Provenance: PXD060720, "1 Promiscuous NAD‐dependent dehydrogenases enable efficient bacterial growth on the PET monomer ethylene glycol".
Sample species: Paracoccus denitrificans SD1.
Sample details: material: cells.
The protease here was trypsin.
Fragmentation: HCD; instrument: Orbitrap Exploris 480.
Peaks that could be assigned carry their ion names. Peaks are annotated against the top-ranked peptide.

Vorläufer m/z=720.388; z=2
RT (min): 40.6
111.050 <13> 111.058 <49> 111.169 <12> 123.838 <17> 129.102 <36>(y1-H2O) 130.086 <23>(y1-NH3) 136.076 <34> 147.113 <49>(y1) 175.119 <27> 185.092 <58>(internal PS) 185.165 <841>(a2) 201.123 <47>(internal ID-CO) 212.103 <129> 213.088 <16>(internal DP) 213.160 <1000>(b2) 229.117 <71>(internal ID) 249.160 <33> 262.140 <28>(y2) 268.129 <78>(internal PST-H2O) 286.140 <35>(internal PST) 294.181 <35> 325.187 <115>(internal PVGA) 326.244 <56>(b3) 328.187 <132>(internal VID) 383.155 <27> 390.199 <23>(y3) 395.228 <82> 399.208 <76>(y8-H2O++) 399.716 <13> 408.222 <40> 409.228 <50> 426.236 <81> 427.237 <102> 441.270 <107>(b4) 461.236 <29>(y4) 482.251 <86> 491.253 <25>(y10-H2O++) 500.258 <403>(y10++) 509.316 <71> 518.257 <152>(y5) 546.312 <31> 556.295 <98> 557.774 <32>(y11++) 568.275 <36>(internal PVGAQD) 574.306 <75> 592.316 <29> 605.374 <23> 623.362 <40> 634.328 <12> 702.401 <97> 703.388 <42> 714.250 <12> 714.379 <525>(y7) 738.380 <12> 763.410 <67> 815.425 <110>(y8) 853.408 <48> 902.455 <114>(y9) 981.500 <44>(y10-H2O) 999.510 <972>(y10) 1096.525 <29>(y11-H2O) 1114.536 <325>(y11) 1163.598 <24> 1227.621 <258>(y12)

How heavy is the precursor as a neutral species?
1438.761 Da; that is (m/z − 1.00728) times 2.

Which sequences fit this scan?
IVIDPSTPVGAQDK
Conf.: 99%
Could also be: none

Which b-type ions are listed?
b2, b3 and b4.

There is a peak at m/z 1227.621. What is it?
At m/z 1227.621 the ion is y12, which denotes the last 12 residues (IDPSTPVGAQDK), charge 1+.